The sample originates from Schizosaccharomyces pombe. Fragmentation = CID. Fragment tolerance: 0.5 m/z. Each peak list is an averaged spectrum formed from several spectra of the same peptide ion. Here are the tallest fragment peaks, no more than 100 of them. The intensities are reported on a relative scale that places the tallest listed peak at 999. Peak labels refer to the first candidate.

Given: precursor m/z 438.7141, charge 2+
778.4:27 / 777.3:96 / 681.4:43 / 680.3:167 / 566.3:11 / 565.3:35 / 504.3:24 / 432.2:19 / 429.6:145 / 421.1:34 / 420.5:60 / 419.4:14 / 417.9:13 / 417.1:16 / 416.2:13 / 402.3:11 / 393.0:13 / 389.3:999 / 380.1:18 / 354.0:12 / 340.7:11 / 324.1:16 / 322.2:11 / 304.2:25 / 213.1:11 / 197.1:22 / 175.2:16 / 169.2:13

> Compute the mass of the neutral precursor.
It comes to 875.414 Da, via (m/z − 1.00728) × 2.

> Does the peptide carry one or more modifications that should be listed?
None to report.

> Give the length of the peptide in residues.
The peptide has 7 residues.

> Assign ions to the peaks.
b2 = 197.1, y2-H2O = 304.2, y2 = 322.2, y6²⁺ = 389.3, p-H2O²⁺ = 429.6, y4 = 565.3, y4 iso1 = 566.3, y5 = 680.3, y5 iso1 = 681.4, y6 = 777.3, y6 iso1 = 778.4

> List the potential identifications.
VPDENFR
Chance of being right: 0.99